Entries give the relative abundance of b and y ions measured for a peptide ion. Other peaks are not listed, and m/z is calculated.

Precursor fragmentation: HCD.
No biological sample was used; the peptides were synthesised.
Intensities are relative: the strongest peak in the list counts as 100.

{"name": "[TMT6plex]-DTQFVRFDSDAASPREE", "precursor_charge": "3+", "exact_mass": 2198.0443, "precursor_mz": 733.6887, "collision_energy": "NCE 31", "peak_list": [
  {"mz": 345.20, "int": 15, "ann": "b1"},
  {"mz": 488.77, "int": 15, "ann": "b6++"},
  {"mz": 530.26, "int": 10, "ann": "y4"},
  {"mz": 574.30, "int": 10, "ann": "b3"},
  {"mz": 617.29, "int": 5, "ann": "y5"},
  {"mz": 619.82, "int": 70, "ann": "b8++"},
  {"mz": 688.33, "int": 5, "ann": "y6"},
  {"mz": 720.85, "int": 100, "ann": "b10++"},
  {"mz": 756.37, "int": 10, "ann": "b11++"},
  {"mz": 759.36, "int": 50, "ann": "y7"},
  {"mz": 791.89, "int": 10, "ann": "b12++"},
  {"mz": 820.44, "int": 5, "ann": "b5"},
  {"mz": 835.40, "int": 20, "ann": "b13++"},
  {"mz": 927.93, "int": 10, "ann": "y16++"},
  {"mz": 961.42, "int": 15, "ann": "y9"}
]}

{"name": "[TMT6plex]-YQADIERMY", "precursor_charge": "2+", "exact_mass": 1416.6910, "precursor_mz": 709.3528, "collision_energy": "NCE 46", "peak_list": [
  {"mz": 182.08, "int": 6, "ann": "y1"},
  {"mz": 313.12, "int": 3, "ann": "y2"},
  {"mz": 393.23, "int": 30, "ann": "b1"},
  {"mz": 469.22, "int": 13, "ann": "y3"},
  {"mz": 521.29, "int": 33, "ann": "b2"},
  {"mz": 592.33, "int": 15, "ann": "b3"},
  {"mz": 598.27, "int": 4, "ann": "y4"},
  {"mz": 707.36, "int": 100, "ann": "b4"},
  {"mz": 711.35, "int": 19, "ann": "y5"},
  {"mz": 820.44, "int": 6, "ann": "b5"},
  {"mz": 826.38, "int": 2, "ann": "y6"},
  {"mz": 897.41, "int": 1, "ann": "y7"},
  {"mz": 949.48, "int": 6, "ann": "b6"},
  {"mz": 1025.47, "int": 2, "ann": "y8"}
]}

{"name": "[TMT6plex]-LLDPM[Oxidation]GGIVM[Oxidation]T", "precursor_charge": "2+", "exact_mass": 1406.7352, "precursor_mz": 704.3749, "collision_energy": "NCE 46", "peak_list": [
  {"mz": 267.10, "int": 6, "ann": "y2"},
  {"mz": 343.25, "int": 18, "ann": "b1"},
  {"mz": 456.34, "int": 13, "ann": "b2"},
  {"mz": 571.37, "int": 100, "ann": "b3"},
  {"mz": 668.42, "int": 11, "ann": "b4"},
  {"mz": 815.45, "int": 2, "ann": "b5"},
  {"mz": 872.47, "int": 2, "ann": "b6"},
  {"mz": 929.50, "int": 8, "ann": "b7"}
]}

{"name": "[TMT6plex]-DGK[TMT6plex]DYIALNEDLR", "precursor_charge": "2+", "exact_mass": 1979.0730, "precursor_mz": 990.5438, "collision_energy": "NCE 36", "peak_list": [
  {"mz": 175.12, "int": 20, "ann": "y1"},
  {"mz": 288.20, "int": 100, "ann": "y2"},
  {"mz": 345.20, "int": 12, "ann": "b1"},
  {"mz": 402.22, "int": 1, "ann": "b2"},
  {"mz": 403.23, "int": 6, "ann": "y3"},
  {"mz": 532.27, "int": 2, "ann": "y4"},
  {"mz": 575.83, "int": 6, "ann": "b6++"},
  {"mz": 611.35, "int": 7, "ann": "b7++"},
  {"mz": 646.32, "int": 3, "ann": "y5"},
  {"mz": 667.89, "int": 5, "ann": "b8++"},
  {"mz": 724.91, "int": 4, "ann": "b9++"},
  {"mz": 759.48, "int": 3, "ann": "b3"},
  {"mz": 789.43, "int": 3, "ann": "b10++"},
  {"mz": 789.94, "int": 2, "ann": "y11++"},
  {"mz": 818.45, "int": 31, "ann": "y12++"},
  {"mz": 830.44, "int": 5, "ann": "y7"},
  {"mz": 846.95, "int": 12, "ann": "b11++"},
  {"mz": 874.50, "int": 23, "ann": "b4"},
  {"mz": 903.49, "int": 4, "ann": "b12++"},
  {"mz": 943.52, "int": 2, "ann": "y8"},
  {"mz": 1037.57, "int": 6, "ann": "b5"},
  {"mz": 1106.58, "int": 20, "ann": "y9"},
  {"mz": 1150.65, "int": 5, "ann": "b6"},
  {"mz": 1334.77, "int": 1, "ann": "b8"},
  {"mz": 1692.88, "int": 3, "ann": "b11"}
]}

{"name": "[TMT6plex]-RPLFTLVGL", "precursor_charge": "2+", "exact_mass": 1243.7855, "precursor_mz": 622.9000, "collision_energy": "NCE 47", "peak_list": [
  {"mz": 132.10, "int": 59, "ann": "y1"},
  {"mz": 189.12, "int": 56, "ann": "y2"},
  {"mz": 288.19, "int": 4, "ann": "y3"},
  {"mz": 372.24, "int": 43, "ann": "b4++"},
  {"mz": 386.27, "int": 90, "ann": "b1"},
  {"mz": 422.77, "int": 100, "ann": "b5++"},
  {"mz": 479.31, "int": 24, "ann": "b6++"},
  {"mz": 483.32, "int": 5, "ann": "b2"},
  {"mz": 528.84, "int": 3, "ann": "b7++"},
  {"mz": 557.35, "int": 2, "ann": "b8++"},
  {"mz": 596.41, "int": 12, "ann": "b3"},
  {"mz": 743.48, "int": 17, "ann": "b4"},
  {"mz": 844.52, "int": 32, "ann": "b5"},
  {"mz": 957.61, "int": 10, "ann": "b6"}
]}

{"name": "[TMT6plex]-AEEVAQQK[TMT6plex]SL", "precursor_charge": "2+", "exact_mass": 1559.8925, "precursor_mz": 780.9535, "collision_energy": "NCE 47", "peak_list": [
  {"mz": 301.21, "int": 42, "ann": "b1"},
  {"mz": 430.25, "int": 56, "ann": "b2"},
  {"mz": 559.29, "int": 100, "ann": "b3"},
  {"mz": 576.39, "int": 20, "ann": "y3"},
  {"mz": 658.36, "int": 48, "ann": "b4"},
  {"mz": 671.89, "int": 3, "ann": "b8++"},
  {"mz": 704.45, "int": 8, "ann": "y4"},
  {"mz": 729.40, "int": 35, "ann": "b5"},
  {"mz": 832.51, "int": 7, "ann": "y5"},
  {"mz": 857.46, "int": 16, "ann": "b6"},
  {"mz": 903.55, "int": 6, "ann": "y6"},
  {"mz": 985.52, "int": 7, "ann": "b7"}
]}

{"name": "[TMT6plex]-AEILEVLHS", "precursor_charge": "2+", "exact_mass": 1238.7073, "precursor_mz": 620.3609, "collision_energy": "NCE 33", "peak_list": [
  {"mz": 243.11, "int": 71, "ann": "y2"},
  {"mz": 301.21, "int": 4, "ann": "b1"},
  {"mz": 356.19, "int": 23, "ann": "y3"},
  {"mz": 430.25, "int": 9, "ann": "b2"},
  {"mz": 455.26, "int": 4, "ann": "y4"},
  {"mz": 543.33, "int": 17, "ann": "b3"},
  {"mz": 567.84, "int": 15, "ann": "b8++"},
  {"mz": 656.42, "int": 15, "ann": "b4"},
  {"mz": 785.46, "int": 66, "ann": "b5"},
  {"mz": 884.53, "int": 100, "ann": "b6"},
  {"mz": 997.61, "int": 56, "ann": "b7"}
]}

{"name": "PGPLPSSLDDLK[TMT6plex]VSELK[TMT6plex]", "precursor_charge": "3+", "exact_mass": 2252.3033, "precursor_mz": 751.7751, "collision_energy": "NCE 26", "peak_list": [
  {"mz": 155.08, "int": 5, "ann": "b2"},
  {"mz": 252.13, "int": 8, "ann": "b3"},
  {"mz": 365.22, "int": 29, "ann": "b4"},
  {"mz": 376.28, "int": 2, "ann": "y1"},
  {"mz": 462.27, "int": 2, "ann": "b5"},
  {"mz": 489.36, "int": 2, "ann": "y2"},
  {"mz": 581.38, "int": 2, "ann": "y6++"},
  {"mz": 636.34, "int": 1, "ann": "b7"},
  {"mz": 637.93, "int": 12, "ann": "y7++"},
  {"mz": 695.44, "int": 6, "ann": "y8++"},
  {"mz": 705.43, "int": 3, "ann": "y4"},
  {"mz": 725.41, "int": 2, "ann": "b12++"},
  {"mz": 749.42, "int": 1, "ann": "b8"},
  {"mz": 774.95, "int": 3, "ann": "b13++"},
  {"mz": 804.50, "int": 2, "ann": "y5"},
  {"mz": 809.49, "int": 3, "ann": "y10++"},
  {"mz": 853.01, "int": 3, "ann": "y11++"},
  {"mz": 864.45, "int": 2, "ann": "b9"},
  {"mz": 882.98, "int": 1, "ann": "b15++"},
  {"mz": 896.53, "int": 5, "ann": "y12++"},
  {"mz": 945.05, "int": 100, "ann": "y13++"},
  {"mz": 979.47, "int": 2, "ann": "b10"},
  {"mz": 1001.60, "int": 3, "ann": "y14++"},
  {"mz": 1050.12, "int": 3, "ann": "y15++"},
  {"mz": 1078.63, "int": 3, "ann": "y16++"}
]}

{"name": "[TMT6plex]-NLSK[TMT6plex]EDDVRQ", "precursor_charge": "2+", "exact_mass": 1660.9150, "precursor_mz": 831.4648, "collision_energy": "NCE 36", "peak_list": [
  {"mz": 147.08, "int": 3, "ann": "y1"},
  {"mz": 303.18, "int": 4, "ann": "y2"},
  {"mz": 344.21, "int": 13, "ann": "b1"},
  {"mz": 402.25, "int": 100, "ann": "y3"},
  {"mz": 457.30, "int": 6, "ann": "b2"},
  {"mz": 517.27, "int": 21, "ann": "y4"},
  {"mz": 544.33, "int": 4, "ann": "b3"},
  {"mz": 573.33, "int": 5, "ann": "b6++"},
  {"mz": 630.85, "int": 15, "ann": "b7++"},
  {"mz": 632.30, "int": 4, "ann": "y5"},
  {"mz": 680.38, "int": 4, "ann": "b8++"},
  {"mz": 758.43, "int": 14, "ann": "b9++"},
  {"mz": 761.34, "int": 2, "ann": "y6"},
  {"mz": 901.59, "int": 2, "ann": "b4"},
  {"mz": 1030.63, "int": 5, "ann": "b5"},
  {"mz": 1145.66, "int": 14, "ann": "b6"},
  {"mz": 1205.63, "int": 5, "ann": "y8"},
  {"mz": 1260.68, "int": 44, "ann": "b7"},
  {"mz": 1318.72, "int": 3, "ann": "y9"}
]}

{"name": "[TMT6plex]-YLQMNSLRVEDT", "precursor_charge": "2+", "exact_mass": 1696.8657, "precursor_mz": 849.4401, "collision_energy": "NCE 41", "peak_list": [
  {"mz": 120.07, "int": 5, "ann": "y1"},
  {"mz": 235.09, "int": 2, "ann": "y2"},
  {"mz": 393.23, "int": 86, "ann": "b1"},
  {"mz": 506.32, "int": 56, "ann": "b2"},
  {"mz": 618.34, "int": 14, "ann": "b8++"},
  {"mz": 619.30, "int": 7, "ann": "y5"},
  {"mz": 634.38, "int": 100, "ann": "b3"},
  {"mz": 732.39, "int": 19, "ann": "y6"},
  {"mz": 765.42, "int": 42, "ann": "b4"},
  {"mz": 789.91, "int": 18, "ann": "b11++"},
  {"mz": 819.42, "int": 9, "ann": "y7"},
  {"mz": 879.46, "int": 43, "ann": "b5"},
  {"mz": 933.46, "int": 6, "ann": "y8"},
  {"mz": 966.49, "int": 41, "ann": "b6"},
  {"mz": 1064.50, "int": 12, "ann": "y9"},
  {"mz": 1079.58, "int": 14, "ann": "b7"},
  {"mz": 1192.56, "int": 13, "ann": "y10"},
  {"mz": 1305.65, "int": 19, "ann": "y11"}
]}